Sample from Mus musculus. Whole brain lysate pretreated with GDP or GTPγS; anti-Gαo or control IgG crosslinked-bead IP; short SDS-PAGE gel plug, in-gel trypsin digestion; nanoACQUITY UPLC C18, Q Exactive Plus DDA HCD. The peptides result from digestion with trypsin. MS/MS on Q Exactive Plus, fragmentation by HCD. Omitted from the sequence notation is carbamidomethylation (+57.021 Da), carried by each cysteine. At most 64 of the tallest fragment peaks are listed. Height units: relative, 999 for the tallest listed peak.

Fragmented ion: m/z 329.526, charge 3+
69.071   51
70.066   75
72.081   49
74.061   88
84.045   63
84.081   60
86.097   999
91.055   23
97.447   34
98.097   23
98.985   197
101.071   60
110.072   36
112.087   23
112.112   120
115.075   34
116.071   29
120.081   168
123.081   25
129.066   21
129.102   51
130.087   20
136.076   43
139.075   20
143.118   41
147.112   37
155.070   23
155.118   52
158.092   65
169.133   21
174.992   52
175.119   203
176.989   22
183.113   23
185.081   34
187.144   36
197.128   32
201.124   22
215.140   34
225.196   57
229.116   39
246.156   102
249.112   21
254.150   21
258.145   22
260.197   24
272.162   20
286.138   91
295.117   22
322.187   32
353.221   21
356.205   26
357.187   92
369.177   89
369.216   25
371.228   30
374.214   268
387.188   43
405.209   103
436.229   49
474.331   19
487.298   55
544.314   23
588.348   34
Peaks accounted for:
y1 +R	175.119
y2 +A	246.156
y3 +Q	374.214
y4 +I	487.298
y5 +T	588.348
b2 +ID	229.116
b3 +G	286.138
y1-NH3	158.092
y3-H2O	356.205
y3-NH3	357.187
a2	201.124
a3	258.145
internal-IT-CO	187.144
internal-IT-H2O	197.128
internal-IT	215.140
internal-GIT-H2O	254.150
internal-GIT	272.162
internal-DGIT	387.188
imm. T	74.061
imm. Q-NH3	84.045
imm. L/I	86.097
imm. Q	101.071
imm. R-NH3	112.087
Possible peptides:
1) IDGITIQAR - very high
Modified residues: none
Bonds covered: 7 of 8
Protein: Spectrin alpha chain, non-erythrocytic 1 (Sptan1, P16546)
Protein positions: 734-742
Measured neutral mass: 985.556 Da
Residues the ladder does not order: I1-D2